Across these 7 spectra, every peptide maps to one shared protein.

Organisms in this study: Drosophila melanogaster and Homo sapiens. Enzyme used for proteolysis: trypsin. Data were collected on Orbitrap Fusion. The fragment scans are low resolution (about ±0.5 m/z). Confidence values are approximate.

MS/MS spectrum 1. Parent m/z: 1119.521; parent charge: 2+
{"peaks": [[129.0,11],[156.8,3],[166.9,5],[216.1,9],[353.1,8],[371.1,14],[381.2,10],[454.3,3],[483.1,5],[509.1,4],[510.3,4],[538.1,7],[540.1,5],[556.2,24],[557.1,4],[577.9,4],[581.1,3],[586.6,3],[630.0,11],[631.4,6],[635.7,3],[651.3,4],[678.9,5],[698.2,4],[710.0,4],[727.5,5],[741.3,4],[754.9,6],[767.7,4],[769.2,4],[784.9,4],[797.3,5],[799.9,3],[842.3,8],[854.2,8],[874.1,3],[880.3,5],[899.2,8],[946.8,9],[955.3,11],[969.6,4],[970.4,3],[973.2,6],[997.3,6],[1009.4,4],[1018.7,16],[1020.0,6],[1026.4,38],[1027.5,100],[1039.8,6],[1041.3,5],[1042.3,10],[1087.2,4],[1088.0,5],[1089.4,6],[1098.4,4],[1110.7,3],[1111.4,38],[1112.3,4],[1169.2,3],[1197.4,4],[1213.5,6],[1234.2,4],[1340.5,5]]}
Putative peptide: GKPSADGGATGAAGNATGSGGSQFSK
Probability correct: 99%
Labelled peaks:
y1-H2O 129.0
y2-H2O 216.1
b4-NH3 353.1
y3 381.2
y4 509.1
b6-H2O 538.1
b6 556.2
b6+i 557.1
b9 741.3
y8 797.3
b10 842.3
y9 854.2
y10 955.3
y11-NH3 1009.4
y11 1026.4
b13 1041.3
b14 1098.4
prec-NH3^2 1111.4
y13 1197.4

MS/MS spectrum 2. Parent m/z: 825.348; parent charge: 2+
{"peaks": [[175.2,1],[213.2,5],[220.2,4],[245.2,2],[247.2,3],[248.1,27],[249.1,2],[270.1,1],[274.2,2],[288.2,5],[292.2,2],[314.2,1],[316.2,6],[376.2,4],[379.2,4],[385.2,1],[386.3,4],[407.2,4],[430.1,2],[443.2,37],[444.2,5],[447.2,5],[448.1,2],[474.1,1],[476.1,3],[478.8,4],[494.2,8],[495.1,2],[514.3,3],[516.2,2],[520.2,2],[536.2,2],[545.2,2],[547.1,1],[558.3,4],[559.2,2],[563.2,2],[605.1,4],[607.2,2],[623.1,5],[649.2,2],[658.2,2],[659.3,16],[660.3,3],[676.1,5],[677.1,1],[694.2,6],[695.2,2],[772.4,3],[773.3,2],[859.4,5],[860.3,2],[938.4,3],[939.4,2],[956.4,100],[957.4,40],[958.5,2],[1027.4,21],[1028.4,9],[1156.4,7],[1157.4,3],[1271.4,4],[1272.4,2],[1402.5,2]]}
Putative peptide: SC[Carbamidomethyl]MDEAPSITDGPGGR
Probability correct: 99%
Labelled peaks:
a2 220.2
b2 248.1
b3 379.2
y4 386.3
y5 443.2
y5+i 444.2
b4-H2O 476.1
y10^2 478.8
b4 494.2
b4+i 495.1
y11^2 514.3
y6 558.3
y6+i 559.2
b5-H2O 605.1
b5 623.1
y7 659.3
y7+i 660.3
b6-H2O 676.1
b6-H2O+i 677.1
b6 694.2
b6+i 695.2
y8 772.4
y9 859.4
y10-H2O 938.4
y10 956.4
y10+i 957.4
y11 1027.4
y11+i 1028.4
y12 1156.4
y12+i 1157.4
y13 1271.4
y13+i 1272.4

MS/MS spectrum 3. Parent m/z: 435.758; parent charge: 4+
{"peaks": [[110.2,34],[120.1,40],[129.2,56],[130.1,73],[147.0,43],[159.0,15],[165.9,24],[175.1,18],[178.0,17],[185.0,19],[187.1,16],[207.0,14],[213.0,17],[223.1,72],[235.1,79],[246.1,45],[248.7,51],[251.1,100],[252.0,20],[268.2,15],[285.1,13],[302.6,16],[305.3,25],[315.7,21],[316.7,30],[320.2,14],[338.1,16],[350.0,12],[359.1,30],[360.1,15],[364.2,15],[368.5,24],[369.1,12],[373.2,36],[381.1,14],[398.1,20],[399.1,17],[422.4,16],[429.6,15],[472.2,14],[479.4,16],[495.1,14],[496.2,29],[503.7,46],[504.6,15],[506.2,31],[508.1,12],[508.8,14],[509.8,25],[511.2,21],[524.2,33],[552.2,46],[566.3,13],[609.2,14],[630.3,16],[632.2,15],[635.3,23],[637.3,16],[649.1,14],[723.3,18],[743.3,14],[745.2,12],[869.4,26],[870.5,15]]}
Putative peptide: HISWLPHFLHLLVK
Probability correct: 99%
Labelled peaks:
Imm-F 120.1
y1 147.0
Imm-W 159.0
a2 223.1
y2 246.1
b2 251.1
y5^2 305.3
b3 338.1
y3 359.1
y4 472.2
y8^2 503.7
b4-H2O 506.2
b8^2 509.8
b4 524.2
y9^2 552.2
b9^2 566.3
b10^2 635.3
b5 637.3
y7 869.4
y7+i 870.5

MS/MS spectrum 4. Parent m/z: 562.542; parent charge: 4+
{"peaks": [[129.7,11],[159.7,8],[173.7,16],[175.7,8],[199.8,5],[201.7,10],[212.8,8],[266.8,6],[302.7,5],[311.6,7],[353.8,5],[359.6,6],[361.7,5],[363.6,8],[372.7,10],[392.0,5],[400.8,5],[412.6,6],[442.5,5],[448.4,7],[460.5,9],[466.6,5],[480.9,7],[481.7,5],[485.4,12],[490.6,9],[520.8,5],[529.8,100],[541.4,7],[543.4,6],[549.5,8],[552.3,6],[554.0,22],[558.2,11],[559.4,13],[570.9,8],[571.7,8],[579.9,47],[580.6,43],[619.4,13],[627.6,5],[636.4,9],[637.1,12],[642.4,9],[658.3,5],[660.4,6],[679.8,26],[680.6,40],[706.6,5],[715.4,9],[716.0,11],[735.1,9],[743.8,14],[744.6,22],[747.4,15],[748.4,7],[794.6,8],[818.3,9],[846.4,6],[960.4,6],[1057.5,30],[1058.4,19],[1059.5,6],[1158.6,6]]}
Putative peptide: DKDTVTTGASITPNVKEESVR
Probability correct: 99%
Labelled peaks:
b4 460.5
b5-H2O 541.4
b5 559.4
y10-H2O^2 570.9
y10^2 579.9
y5 619.4
y11-H2O^2 627.6
y11^2 636.4
b6-H2O 642.4
b6 660.4
y12^2 679.8
y13-H2O^2 706.6
y13^2 715.4
y14-H2O^2 735.1
y6 747.4
y6+i 748.4
y15^2 794.6
b8 818.3
y7 846.4
y8 960.4
y9 1057.5
y9+i 1058.4
y10 1158.6

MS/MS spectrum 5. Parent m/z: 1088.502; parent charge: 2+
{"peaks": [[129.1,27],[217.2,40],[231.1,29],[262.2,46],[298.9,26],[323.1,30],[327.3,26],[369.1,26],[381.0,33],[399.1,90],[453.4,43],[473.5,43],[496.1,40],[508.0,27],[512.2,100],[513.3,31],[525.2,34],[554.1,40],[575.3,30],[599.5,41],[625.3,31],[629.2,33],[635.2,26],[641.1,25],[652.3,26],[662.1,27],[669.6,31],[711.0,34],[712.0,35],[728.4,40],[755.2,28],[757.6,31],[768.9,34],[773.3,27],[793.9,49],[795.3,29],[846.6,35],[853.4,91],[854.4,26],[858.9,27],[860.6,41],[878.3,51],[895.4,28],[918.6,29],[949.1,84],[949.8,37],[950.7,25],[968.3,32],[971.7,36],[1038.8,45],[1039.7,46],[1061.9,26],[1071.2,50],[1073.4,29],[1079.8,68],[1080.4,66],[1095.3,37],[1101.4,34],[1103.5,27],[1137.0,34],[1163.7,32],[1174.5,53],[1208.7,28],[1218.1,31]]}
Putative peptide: EEQNANSSANYDVEILHSR
Probability correct: 99%
Labelled peaks:
a2 231.1
y2 262.2
b3-H2O 369.1
y3 399.1
y4 512.2
y4+i 513.3
b5-H2O 554.1
y5 625.3
b7-H2O 755.2
b7 773.3
y7 853.4
y7+i 854.4
y16^2 895.4
y8 968.3
prec-H2O^2 1079.8

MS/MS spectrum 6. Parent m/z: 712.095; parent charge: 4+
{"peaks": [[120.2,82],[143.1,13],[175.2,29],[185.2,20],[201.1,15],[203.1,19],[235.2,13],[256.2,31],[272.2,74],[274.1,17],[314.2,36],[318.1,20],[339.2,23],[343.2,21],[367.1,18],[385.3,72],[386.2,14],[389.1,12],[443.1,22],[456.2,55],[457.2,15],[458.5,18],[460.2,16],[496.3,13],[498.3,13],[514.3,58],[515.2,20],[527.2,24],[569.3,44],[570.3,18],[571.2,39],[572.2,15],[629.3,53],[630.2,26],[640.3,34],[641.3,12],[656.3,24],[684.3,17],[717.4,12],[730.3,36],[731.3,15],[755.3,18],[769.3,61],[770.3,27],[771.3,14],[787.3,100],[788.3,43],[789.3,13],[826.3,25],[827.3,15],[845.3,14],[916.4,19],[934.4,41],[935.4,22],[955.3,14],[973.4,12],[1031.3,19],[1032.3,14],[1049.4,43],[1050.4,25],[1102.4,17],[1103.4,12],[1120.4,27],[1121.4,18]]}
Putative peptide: AAIEALAEPTDEQLAAMADFGTDELPR
Probability correct: 99%
Labelled peaks:
Imm-F 120.2
b2 143.1
y1 175.2
b3 256.2
y2 272.2
b4-H2O or y3-H2O 367.1
y3 or b4 385.3
b5 456.2
b5+i 457.2
y4-H2O 496.3
y4 514.3
y4+i 515.2
b6 569.3
b6+i 570.3
y5 629.3
y5+i 630.2
b7 640.3
b7+i 641.3
y6 730.3
y6+i 731.3
b8 769.3
b8+i 770.3
y7 787.3
y7+i 788.3
y8-H2O 916.4
y8 934.4
y8+i 935.4
y9 1049.4
y9+i 1050.4
y10-H2O 1102.4
y10-H2O+i 1103.4
y10 1120.4
y10+i 1121.4

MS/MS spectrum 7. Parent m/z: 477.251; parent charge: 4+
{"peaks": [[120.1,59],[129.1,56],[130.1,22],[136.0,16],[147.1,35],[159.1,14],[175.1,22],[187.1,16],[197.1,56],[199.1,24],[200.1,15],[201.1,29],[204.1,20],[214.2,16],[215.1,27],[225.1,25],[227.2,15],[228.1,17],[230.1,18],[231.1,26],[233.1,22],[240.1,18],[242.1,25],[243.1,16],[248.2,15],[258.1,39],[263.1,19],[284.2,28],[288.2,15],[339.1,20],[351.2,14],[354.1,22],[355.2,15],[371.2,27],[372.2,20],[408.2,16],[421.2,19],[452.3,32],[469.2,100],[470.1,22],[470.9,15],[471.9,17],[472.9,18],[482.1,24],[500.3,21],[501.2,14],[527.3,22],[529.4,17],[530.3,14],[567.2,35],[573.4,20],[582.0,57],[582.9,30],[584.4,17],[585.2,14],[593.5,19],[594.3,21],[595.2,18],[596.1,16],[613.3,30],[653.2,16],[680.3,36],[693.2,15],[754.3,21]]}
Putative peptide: ELEQLIQLNATTMHHK
Probability correct: 99%
Labelled peaks:
y1-H2O 129.1
y1 147.1
a2 215.1
b2-H2O 225.1
y2 284.2
b3-H2O 354.1
y3 421.2
prec-H2O^4 472.9
b4 500.3
b5 613.3
y5 653.2
y6 754.3

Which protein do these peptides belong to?
Protein asunder (Asun, Q9VEX5, Drosophila melanogaster).

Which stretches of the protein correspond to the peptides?
GKPSADGGATGAAGNATGSGGSQFSK (33-58), AAIEALAEPTDEQLAAMADFGTDELPR (138-164), EEQNANSSANYDVEILHSR (280-298), SCMDEAPSITDGPGGR (405-420), HISWLPHFLHLLVK (474-487), ELEQLIQLNATTMHHK (540-555), DKDTVTTGASITPNVKEESVR (668-688).

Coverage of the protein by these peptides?
Covered residues: 139/689 (20%).